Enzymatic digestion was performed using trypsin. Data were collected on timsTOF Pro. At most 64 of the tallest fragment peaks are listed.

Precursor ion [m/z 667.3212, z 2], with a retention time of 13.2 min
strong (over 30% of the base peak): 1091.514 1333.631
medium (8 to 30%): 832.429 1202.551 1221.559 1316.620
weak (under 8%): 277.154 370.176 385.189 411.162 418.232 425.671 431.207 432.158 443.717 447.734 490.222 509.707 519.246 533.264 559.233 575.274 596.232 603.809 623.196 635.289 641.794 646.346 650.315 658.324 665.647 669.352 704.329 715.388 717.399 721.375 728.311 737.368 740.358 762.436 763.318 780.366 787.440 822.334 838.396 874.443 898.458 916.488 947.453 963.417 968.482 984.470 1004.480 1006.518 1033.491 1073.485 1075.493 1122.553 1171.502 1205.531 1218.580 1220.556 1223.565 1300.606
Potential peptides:
1. IESGDWLDRDK (99%)
PTMs: none
Chemical formula: C57H88N16O21
Calculated monoisotopic mass: 1332.6310 Da
Precursor mass error: -2.4 ppm
Bonds covered: 7 of 10
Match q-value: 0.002
Peak identities: y4 at 533.264, y5 at 646.346, y6 at 832.429, y7 at 947.453, y8 at 1004.480, y9 at 1091.514, y10 at 1220.556, y9-H2O at 1073.485, y10-H2O at 1202.551, precursor-H2O^2 at 658.324, precursor at 1333.631